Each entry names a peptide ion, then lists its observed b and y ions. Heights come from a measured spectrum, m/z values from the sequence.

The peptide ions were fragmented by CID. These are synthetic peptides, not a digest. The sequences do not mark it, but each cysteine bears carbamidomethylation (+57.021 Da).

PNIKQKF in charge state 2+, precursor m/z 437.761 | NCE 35
<pre>
• 166.086 — 900 (y1)
• 212.103 — 2700 (b2)
• 294.181 — 900 (y2)
• 325.187 — 1200 (b3)
• 355.221 — 9999 (b6^2)
• 389.235 — 1100 (y6^2)
• 422.240 — 500 (y3)
• 453.282 — 300 (b4)
• 550.335 — 1600 (y4)
• 581.341 — 800 (b5)
• 663.419 — 2099 (y5)
• 709.436 — 800 (b6)
• 777.462 — 800 (y6)
</pre>

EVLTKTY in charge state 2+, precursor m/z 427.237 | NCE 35
<pre>
• 182.081 — 4545 (y1)
• 229.118 — 1091 (b2)
• 283.129 — 1817 (y2)
• 313.181 — 6547 (y5^2)
• 342.202 — 182 (b3)
• 411.224 — 9999 (y3)
• 512.271 — 8725 (y4)
• 625.356 — 4545 (y5)
• 672.393 — 545 (b6)
</pre>

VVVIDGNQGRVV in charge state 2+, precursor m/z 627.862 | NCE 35
<pre>
• 199.144 — 800 (b2)
• 217.155 — 500 (y2)
• 298.213 — 1600 (b3)
• 373.256 — 700 (y3)
• 411.297 — 1100 (b4)
• 422.717 — 200 (y8^2)
• 430.277 — 1500 (y4)
• 479.259 — 1200 (y9^2)
• 519.788 — 6298 (b10^2)
• 526.324 — 1400 (b5)
• 528.793 — 3401 (y10^2)
• 558.336 — 600 (y5)
• 569.322 — 9999 (b11^2)
• 578.328 — 1600 (y11^2)
• 583.345 — 900 (b6)
• 672.379 — 400 (y6)
• 697.388 — 200 (b7)
• 729.400 — 1800 (y7)
• 825.446 — 1100 (b8)
• 844.427 — 4599 (y8)
• 882.468 — 400 (b9)
• 957.511 — 2600 (y9)
• 1038.569 — 1600 (b10)
• 1056.580 — 1400 (y10)
• 1137.637 — 300 (b11)
</pre>

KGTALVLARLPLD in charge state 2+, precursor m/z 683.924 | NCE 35
<pre>
• 247.129 — 200 (y2)
• 285.684 — 100 (b6^2)
• 287.171 — 300 (b3)
• 342.226 — 200 (b7^2)
• 344.182 — 2500 (y3)
• 358.208 — 500 (b4)
• 455.795 — 700 (b9^2)
• 457.266 — 1300 (y4)
• 471.293 — 1600 (b5)
• 505.324 — 200 (y9^2)
• 512.337 — 600 (b10^2)
• 560.864 — 1700 (b11^2)
• 570.361 — 3100 (b6)
• 613.367 — 2800 (y5)
• 617.406 — 7299 (b12^2)
• 754.482 — 1300 (b8)
• 797.488 — 9999 (y7)
• 896.556 — 8700 (y8)
• 910.583 — 2099 (b9)
• 1009.640 — 3300 (y9)
• 1023.667 — 5000 (b10)
• 1080.678 — 1400 (y10)
• 1181.725 — 1000 (y11)
• 1238.747 — 3300 (y12)
</pre>

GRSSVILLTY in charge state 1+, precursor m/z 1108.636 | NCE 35
<pre>
• 388.194 — 900 (b4)
• 396.213 — 200 (y3)
• 487.262 — 1800 (b5)
• 509.297 — 200 (y4)
• 600.346 — 3501 (b6)
• 622.381 — 300 (y5)
• 713.430 — 6298 (b7)
• 721.449 — 200 (y6)
• 808.482 — 500 (y7)
• 826.515 — 8100 (b8)
• 927.562 — 9999 (b9)
• 1051.615 — 900 (y9)
</pre>